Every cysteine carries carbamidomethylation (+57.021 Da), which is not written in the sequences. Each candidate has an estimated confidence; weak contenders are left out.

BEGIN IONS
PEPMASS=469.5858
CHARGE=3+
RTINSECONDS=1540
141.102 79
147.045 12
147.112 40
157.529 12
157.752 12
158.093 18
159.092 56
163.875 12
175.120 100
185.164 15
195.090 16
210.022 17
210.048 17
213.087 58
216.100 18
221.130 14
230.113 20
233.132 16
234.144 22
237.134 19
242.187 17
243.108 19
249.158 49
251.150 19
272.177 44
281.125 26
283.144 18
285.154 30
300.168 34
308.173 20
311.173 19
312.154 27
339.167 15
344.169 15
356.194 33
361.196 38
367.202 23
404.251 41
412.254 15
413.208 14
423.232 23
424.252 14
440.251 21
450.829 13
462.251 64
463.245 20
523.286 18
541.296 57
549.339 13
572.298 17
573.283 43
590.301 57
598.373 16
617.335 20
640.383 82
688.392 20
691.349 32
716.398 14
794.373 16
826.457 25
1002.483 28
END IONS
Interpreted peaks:
* 175.120 = y1
* 361.196 = y2
* 462.251 = y3
* 590.301 = y4
* 691.349 = y5
* 1002.483 = y8
* 617.335 = b5
* 716.398 = b6
* 158.093 = y1-NH3
* 344.169 = y2-NH3
* 572.298 = y4-H2O
* 573.283 = y4-NH3
* 300.168 = b5-H2O++
* 249.158 = a2
* 312.154 = PDV internal
* 440.251 = KPDV internal
* 159.092 = imm. W
Best hit: YLKPDVTQTWR
Estimated probability: 99%
Formula: C65H99N17O18; Calculated mass: 1405.7354 Da; Share of listed intensity explained: 37%; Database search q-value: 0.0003; Precursor neutral mass: 1405.736 Da; Order taken from the database: Y1-K3, P4-D5

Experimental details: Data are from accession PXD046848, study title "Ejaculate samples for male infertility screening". Organism(s): Homo sapiens. Experimental condition: material: spermatozoa; clinical group: healthy normozoospermic fertile. The sample was digested using trypsin. The mass spectrometer used for acquisition was Q Exactive HF.